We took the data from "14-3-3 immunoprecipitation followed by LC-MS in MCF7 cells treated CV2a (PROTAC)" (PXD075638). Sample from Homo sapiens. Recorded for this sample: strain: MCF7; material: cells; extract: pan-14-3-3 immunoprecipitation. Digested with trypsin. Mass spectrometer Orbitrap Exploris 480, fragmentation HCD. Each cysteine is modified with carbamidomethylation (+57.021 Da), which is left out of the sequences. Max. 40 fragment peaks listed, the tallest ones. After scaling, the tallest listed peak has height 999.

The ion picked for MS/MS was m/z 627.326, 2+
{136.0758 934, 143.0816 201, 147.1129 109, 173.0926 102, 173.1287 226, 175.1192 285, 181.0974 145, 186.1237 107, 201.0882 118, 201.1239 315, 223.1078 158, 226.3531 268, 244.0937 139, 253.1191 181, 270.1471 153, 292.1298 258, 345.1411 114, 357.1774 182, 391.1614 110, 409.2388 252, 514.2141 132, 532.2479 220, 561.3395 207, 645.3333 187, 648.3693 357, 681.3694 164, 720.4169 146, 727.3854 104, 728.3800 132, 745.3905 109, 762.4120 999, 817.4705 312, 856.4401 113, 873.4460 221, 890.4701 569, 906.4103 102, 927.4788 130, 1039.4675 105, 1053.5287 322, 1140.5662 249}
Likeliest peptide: LSYQNSSSIVR (secure)
Modified residues: none
Molecular formula: C53H88N16O19
Protein's organism: Homo sapiens
Residues the ladder does not order: S7-V10
Ions assigned: 136.0758 imm Y | 173.1287 a2 | 175.1192 y1 | 201.1239 b2 | 292.1298 internal YQ | 561.3395 y5 | 648.3693 y6 | 745.3905 y7-NH3 | 762.4120 y7 | 873.4460 y8-NH3 | 890.4701 y8 | 1053.5287 y9 | 1140.5662 y10